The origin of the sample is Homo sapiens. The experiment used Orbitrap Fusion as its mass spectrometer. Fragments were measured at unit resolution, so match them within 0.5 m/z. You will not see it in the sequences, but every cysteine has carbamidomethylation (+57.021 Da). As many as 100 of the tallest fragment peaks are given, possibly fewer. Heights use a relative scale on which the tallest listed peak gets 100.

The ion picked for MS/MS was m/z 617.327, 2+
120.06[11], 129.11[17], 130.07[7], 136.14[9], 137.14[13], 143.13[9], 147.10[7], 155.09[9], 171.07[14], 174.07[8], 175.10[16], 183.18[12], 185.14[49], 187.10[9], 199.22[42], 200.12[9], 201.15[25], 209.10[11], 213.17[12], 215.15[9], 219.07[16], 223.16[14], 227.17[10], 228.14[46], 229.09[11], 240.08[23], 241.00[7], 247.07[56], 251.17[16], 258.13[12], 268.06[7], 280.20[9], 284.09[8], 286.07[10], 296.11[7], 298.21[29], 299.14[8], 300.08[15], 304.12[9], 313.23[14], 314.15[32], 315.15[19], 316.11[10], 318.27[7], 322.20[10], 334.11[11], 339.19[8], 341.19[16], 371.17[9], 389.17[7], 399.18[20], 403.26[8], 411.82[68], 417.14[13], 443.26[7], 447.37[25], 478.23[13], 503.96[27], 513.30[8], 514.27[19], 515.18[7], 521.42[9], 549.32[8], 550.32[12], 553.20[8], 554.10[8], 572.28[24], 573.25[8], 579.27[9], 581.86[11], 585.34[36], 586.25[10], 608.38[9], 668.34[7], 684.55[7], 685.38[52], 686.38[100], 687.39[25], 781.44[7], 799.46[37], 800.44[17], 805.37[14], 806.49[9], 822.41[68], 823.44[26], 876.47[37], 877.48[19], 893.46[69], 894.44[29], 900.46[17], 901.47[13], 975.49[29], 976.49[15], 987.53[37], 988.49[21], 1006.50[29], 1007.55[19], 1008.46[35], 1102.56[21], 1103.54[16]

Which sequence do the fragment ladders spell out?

Precursor m/z = 617.327, charge = 2+, neutral mass = 1232.639 Da.

y series, C-terminal residue first, counted from water plus a proton (19.018):
y ion 185.14: +166.12 = unidentified residues
y ion 314.15: +129.01 = E
y ion 443.26: +129.11 = E
y ion 572.28: +129.02 = E
y ion 685.38: +113.10 = L/I
y ion 822.41: +137.03 = H
y ion 893.46: +71.05 = A
y ion 1006.50: +113.04 = L/I
Last y ion to whole peptide (MH+): 227.15 = a gap (could be A + R, or K/Q + V, or L/I + N, in either order)

The b ladder begins at 1.007 (a proton) and is read from the N-terminus:
b ion 129.11: +128.10 = a gap (could be K/Q, or A + G, in either order)
b ion 228.14: +99.03 = V
b ion 341.19: +113.05 = L/I
b ion 549.32: +208.13 = a gap (could be A + H, in either order)

Sequence with mass gaps: (128.10 Da)VLAHLEEE(166.12 Da). L is written for L/I.

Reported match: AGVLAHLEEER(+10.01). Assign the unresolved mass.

- AG: calculated 128.059, observed 128.10
- R(+10.01): calculated 166.109, observed 166.12
Peptide mass: 1232.639 Da (calculated).

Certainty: firm
Assigned peaks:
b2: 129.11
y1: 185.14
b3: 228.14
y2-H2O: 296.11
a4: 313.23
y2: 314.15
b4: 341.19
y6++: 411.82
y3: 443.26
y7++: 447.37
y8++: 503.96
b6: 549.32
y4: 572.28
y4 M+1: 573.25
y10++: 581.86
prec-H2O++: 608.38
y5-NH3: 668.34
y5: 685.38
y6-NH3: 805.37
y6-NH3 M+1: 806.49
y6: 822.41
y6 M+1: 823.44
y7: 893.46
y7 M+1: 894.44
y8: 1006.50
y8 M+1: 1007.55